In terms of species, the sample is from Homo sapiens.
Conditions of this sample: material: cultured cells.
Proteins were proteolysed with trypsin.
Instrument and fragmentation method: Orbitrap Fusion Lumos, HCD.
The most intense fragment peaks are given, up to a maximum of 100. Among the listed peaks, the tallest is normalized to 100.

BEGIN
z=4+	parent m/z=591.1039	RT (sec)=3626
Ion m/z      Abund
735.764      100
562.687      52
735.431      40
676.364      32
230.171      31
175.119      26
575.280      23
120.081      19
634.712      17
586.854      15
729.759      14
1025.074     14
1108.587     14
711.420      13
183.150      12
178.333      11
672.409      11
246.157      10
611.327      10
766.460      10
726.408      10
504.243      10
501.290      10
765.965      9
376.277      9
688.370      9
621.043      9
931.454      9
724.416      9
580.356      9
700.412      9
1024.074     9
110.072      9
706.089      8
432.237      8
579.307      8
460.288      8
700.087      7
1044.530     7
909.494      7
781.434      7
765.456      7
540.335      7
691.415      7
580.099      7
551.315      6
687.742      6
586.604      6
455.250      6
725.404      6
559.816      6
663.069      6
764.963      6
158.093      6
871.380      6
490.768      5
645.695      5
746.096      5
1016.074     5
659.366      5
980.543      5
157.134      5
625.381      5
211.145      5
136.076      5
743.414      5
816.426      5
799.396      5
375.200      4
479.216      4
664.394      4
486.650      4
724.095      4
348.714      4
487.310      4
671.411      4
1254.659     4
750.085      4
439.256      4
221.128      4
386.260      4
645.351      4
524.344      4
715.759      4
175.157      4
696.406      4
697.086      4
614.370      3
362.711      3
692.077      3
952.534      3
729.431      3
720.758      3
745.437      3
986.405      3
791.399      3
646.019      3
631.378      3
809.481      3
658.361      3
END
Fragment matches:
b9³⁺: 562.687
y6: 676.364
tag ion: 230.171
y1: 175.119
b11³⁺: 634.712
precursor-NH3⁴⁺: 586.854
b14³⁺: 729.759
b12³⁺: 672.409
y2: 246.157
b3: 501.290
y12³⁺: 621.043
b13³⁺: 706.089
y4: 460.288
y10³⁺: 540.335
y14³⁺: 687.742
precursor-H2O⁴⁺: 586.604
b5-H2O: 725.404
y1-NH3: 158.093
b5: 743.414
b7³⁺: 486.650
b8³⁺: 524.344
b4: 614.370
y7: 791.399
y9²⁺: 631.378
y6-H2O: 658.361
Peptide call: [+229.1629]-AAELEK[+229.1629]K[+229.1629]LDSELTAR
Est. probability: 99%
Competing matches: none close
Chemical formula: C95[13C]12H184N23[15N]3O32
Theoretical neutral mass: 2360.3884 Da
Error: -0.8 ppm
Backbone bonds with an ion: 12 of 14
Protein match: Protein diaphanous homolog 1 (DIAPH1, O60610)
Location: 481-495
Protein's organism: Homo sapiens